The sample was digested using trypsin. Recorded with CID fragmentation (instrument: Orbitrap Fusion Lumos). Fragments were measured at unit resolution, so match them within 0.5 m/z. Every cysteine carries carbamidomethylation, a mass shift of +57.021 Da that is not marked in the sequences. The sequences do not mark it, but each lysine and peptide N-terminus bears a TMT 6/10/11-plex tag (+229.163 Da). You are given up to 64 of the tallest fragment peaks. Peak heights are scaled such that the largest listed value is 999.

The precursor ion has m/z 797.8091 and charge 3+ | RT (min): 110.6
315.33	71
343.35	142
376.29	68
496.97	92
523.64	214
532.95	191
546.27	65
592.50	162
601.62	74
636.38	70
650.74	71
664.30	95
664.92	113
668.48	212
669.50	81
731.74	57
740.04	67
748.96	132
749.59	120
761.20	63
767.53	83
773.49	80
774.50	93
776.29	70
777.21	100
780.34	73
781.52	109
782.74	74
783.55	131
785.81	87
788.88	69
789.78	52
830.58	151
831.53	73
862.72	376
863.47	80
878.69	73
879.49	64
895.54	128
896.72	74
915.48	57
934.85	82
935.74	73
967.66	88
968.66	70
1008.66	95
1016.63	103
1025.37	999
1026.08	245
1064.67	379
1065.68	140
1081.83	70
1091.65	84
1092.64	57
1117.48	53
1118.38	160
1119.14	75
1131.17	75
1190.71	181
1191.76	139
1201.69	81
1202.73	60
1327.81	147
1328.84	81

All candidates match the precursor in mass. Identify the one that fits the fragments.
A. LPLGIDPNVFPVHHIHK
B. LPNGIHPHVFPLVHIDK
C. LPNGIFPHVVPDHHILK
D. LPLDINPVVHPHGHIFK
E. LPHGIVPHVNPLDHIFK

Option D. Series b and y, matched ions: 6 for A, 5 for B, 7 for C, 25 for D and 10 for E.

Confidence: 0.99
Annotated peaks:
mz,ion
315.33,a1
343.35,b1
376.29,y1
496.97,b7++
532.95,y7++
601.62,y8++
636.38,y3
664.30,b10++
668.48,b4
669.50,b4 iso1
748.96,y11++
773.49,y4
781.52,b5 or b12++
830.58,y5
831.53,y5 iso1
862.72,y13++
895.54,b6
896.72,b6 iso1
967.66,y6
968.66,y6 iso1
1008.66,b16++
1025.37,y16++
1064.67,y7
1065.68,y7 iso1
1091.65,b8
1092.64,b8 iso1
1190.71,b9
1191.76,b9 iso1
1201.69,y8
1202.73,y8 iso1
1327.81,b10
1328.84,b10 iso1